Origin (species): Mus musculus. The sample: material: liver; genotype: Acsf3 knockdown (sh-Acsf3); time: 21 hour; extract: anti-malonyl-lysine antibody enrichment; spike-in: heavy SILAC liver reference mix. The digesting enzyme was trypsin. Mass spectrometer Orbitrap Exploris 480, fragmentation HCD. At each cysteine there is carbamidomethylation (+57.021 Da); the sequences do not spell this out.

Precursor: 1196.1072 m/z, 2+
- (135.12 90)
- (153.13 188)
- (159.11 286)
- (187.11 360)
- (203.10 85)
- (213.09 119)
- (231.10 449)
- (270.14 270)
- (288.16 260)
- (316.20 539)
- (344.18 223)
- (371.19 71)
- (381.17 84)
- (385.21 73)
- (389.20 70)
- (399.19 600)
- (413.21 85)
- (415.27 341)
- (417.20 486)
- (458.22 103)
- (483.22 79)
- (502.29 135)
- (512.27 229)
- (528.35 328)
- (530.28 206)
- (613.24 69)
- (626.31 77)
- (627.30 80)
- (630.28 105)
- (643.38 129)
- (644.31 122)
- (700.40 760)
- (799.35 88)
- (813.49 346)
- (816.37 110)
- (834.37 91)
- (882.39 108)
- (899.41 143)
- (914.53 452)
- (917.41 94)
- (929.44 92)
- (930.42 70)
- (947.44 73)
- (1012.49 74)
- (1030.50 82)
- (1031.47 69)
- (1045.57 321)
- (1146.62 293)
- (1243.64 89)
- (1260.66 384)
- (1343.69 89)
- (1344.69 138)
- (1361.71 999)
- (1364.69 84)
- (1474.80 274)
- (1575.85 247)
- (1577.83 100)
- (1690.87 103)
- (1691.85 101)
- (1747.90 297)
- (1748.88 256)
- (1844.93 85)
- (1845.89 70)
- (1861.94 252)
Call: SVTELNGDTITNTMTLGDIVYK[Label:13C(6)]
Estimated probability: 99%
Monoisotopic mass: 2390.1982 Da
Precursor error: +0.7 ppm
Backbone bonds with an ion: 20 of 21
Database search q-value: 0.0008
Species: Mus musculus
Observed mass: 2390.200 Da
Fragment matches: y_1-H2O = 135.12, y_1 = 153.13, a_2 = 159.11, b_2 = 187.11, TE-CO internal = 203.10, TE-H2O internal = 213.09, TE internal = 231.10, b_3-H2O = 270.14, b_3 = 288.16, y_2 = 316.20, TEL internal = 344.18, GDIV internal = 385.21, a_4 = 389.20, b_4-H2O = 399.19, y_3 = 415.27, b_4 = 417.20, TELN internal = 458.22, b_5-H2O = 512.27, y_4 = 528.35, b_5 = 530.28, b_6-H2O = 626.31, b_6-NH3 = 627.30, y_5 = 643.38, y_6 = 700.40, b_8-NH3 = 799.35, y_7 = 813.49, b_8 = 816.37, b_9-H2O = 899.41, y_8 = 914.53, b_9 = 917.41, b_10-H2O = 1012.49, b_10 = 1030.50, y_9 = 1045.57, y_10 = 1146.62, y_11-NH3 = 1243.64, y_11 = 1260.66, y_12-H2O = 1343.69, y_12-NH3 = 1344.69, y_12 = 1361.71, y_13 = 1474.80, y_14 = 1575.85, y_15 = 1690.87, y_16 = 1747.90, y_17 = 1861.94